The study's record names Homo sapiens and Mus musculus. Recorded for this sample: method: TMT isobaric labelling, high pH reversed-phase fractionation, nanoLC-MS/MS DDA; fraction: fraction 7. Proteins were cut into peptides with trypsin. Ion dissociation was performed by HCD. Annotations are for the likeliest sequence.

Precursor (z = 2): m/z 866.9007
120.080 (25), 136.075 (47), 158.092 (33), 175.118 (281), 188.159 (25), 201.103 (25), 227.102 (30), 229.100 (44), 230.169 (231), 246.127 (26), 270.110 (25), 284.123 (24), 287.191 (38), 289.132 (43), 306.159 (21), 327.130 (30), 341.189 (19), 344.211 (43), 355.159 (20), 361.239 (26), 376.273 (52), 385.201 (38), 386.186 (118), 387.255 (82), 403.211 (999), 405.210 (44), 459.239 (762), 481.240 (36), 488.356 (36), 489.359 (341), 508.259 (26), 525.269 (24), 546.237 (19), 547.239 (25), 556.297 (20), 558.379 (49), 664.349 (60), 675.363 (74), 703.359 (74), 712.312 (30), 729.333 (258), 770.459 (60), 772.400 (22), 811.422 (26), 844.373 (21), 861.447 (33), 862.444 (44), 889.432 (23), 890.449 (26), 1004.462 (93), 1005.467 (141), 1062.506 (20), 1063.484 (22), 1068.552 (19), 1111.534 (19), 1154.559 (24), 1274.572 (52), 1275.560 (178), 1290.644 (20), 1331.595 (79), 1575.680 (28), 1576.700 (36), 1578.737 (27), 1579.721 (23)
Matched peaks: {"y1": 175.118, "y2": 306.159, "y3": 403.211, "y7": 729.333, "y11": 1274.572, "b1": 287.191, "b2": 344.211, "b3": 459.239, "b4": 556.297, "b5": 703.359, "b6": 889.432, "b7": 1004.462, "y1-NH3": 158.092, "y2-NH3": 289.132, "y3-H2O": 385.201, "y3-NH3": 386.186, "y7-NH3": 712.312, "a5": 675.363, "a6": 861.447, "internal PM-CO": 201.103, "internal PM": 229.100, "internal GDP": 270.110, "internal DGPG": 327.130, "internal DPFW": 546.237, "immonium F": 120.080, "tag ion": 230.169}
Best candidate: [+229.1629]-GGDPFWDGPGDPMR - very high
Mods: a TMT 6/10/11-plex tag on the N-terminus
Bonds covered: 10 of 13